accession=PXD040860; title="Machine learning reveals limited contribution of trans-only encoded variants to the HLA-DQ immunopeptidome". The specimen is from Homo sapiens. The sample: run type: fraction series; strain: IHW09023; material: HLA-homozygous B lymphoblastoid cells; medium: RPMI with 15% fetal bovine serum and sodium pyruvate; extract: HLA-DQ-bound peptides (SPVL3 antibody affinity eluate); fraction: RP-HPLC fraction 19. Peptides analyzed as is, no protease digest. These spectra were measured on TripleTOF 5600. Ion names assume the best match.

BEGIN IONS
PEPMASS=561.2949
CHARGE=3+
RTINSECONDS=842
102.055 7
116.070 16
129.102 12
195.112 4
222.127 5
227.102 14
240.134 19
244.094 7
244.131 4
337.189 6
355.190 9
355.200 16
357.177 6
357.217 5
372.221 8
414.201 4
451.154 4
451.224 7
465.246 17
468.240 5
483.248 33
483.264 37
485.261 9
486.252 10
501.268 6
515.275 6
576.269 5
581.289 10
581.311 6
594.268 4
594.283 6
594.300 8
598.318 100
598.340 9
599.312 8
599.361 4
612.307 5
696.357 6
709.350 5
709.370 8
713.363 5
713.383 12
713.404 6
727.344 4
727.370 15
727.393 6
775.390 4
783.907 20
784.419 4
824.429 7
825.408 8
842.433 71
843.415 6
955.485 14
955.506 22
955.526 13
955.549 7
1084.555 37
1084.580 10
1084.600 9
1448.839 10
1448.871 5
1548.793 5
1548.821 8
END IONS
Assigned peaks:
| m/z | ion |
|---|---|
| 116.070 | y1 +P |
| 244.131 | y2 +Q |
| 372.221 | y3 +K |
| 501.268 | y4 +E |
| 598.318 | y5 +P |
| 727.370 | y6 +E |
| 485.261 | y8^2 +EL |
| 357.217 | b3 +KEV |
| 486.252 | b4 +E |
| 599.361 | b5 +L |
| 713.383 | b6 +N |
| 842.433 | b7 +E |
| 955.506 | b8 +L |
| 1084.555 | b9 +E |
| 783.907 | b13^2 |
| 227.102 | y2-NH3 |
| 355.200 | y3-NH3 |
| 483.264 | y4-H2O |
| 581.289 | y5-NH3 |
| 709.350 | y6-H2O |
| 355.190 | y6-H2O^2 |
| 240.134 | b2-H2O |
| 468.240 | b4-H2O |
| 581.311 | b5-H2O |
| 696.357 | b6-NH3 |
| 824.429 | b7-H2O |
| 825.408 | b7-NH3 |
| 1548.793 | b13-H2O |
| 775.390 | b13-NH3^2 |
| 244.094 | int NE |
| 357.177 | int ELN |
| 102.055 | E immonium |
| 599.312 | y5 13C |
| 784.419 | b13^2 13C |
Suggested sequence: KEVELNELEPEKQP
Estimated confidence: 0.99
Modifications: none | Monoisotopic mass: 1680.8570 Da | Precursor error: +3.5 ppm | Bonds covered: 11 of 13 | Precursor neutral mass: 1680.863 Da | Residues whose order the peaks leave open: K1-V3